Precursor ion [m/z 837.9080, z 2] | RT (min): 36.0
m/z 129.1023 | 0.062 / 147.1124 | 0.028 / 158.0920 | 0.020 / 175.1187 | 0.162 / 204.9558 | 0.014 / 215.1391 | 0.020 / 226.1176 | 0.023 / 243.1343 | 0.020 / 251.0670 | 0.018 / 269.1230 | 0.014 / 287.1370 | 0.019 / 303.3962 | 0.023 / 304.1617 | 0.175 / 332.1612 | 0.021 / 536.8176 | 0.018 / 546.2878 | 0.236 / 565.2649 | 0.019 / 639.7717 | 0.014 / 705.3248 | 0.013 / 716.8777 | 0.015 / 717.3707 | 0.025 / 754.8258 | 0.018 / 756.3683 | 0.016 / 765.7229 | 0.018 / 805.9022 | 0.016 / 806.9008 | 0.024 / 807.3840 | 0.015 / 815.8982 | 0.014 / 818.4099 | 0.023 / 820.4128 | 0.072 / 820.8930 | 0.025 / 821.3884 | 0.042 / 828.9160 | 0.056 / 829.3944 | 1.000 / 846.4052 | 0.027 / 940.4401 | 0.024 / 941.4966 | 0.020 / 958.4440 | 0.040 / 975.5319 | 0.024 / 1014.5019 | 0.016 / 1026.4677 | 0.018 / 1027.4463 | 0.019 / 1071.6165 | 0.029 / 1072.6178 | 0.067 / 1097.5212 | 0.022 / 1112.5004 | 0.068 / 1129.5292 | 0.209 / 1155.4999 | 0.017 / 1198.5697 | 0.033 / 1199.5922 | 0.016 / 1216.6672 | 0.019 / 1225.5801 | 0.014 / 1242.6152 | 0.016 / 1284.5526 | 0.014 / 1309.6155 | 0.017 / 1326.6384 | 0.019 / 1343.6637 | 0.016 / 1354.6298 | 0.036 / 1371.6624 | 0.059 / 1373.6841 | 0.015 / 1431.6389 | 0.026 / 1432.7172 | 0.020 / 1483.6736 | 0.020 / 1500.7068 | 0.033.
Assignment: W[Dioxidation]LQTREPADLEER (good)
Mods: dioxidation on W1
Calculated monoisotopic mass: 1673.8009 Da
Precursor error: +0.3 ppm
Matched intensity: 74%
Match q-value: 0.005
Order not fixed by the main ion series: W1-L2, Q3-R5, P7-A8
Peak identities: 829.3944 [y7] | 546.2878 [y4] | 1129.5292 [b9] | 304.1617 [y2] | 175.1187 [y1] | 1112.5004 [b9-NH3] | 1371.6624 [b11] | 828.9160 [precursor-H2O²⁺] | 958.4440 [y8] | 1354.6298 [b11-NH3] | 1198.5697 [y10-NH3] | 1500.7068 [b12] | 846.4052 [b6] | 717.3707 [b5] | 940.4401 [y8-H2O] | 1097.5212 [y9-NH3] | 332.1612 [b2] | 243.1343 [int. LE] | 158.0920 [y1-NH3] | 1483.6736 [b12-NH3] | 215.1391 [int. LE-CO] | 1326.6384 [y11-NH3] | 287.1370 [y2-NH3] | 565.2649 [b9²⁺] | 1242.6152 [b10] | 1343.6637 [y11] | 1014.5019 [b8] | 1225.5801 [b10-NH3]

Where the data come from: Peptides were produced with trypsin as the protease. MS instrument: Orbitrap Fusion | fragmentation: HCD.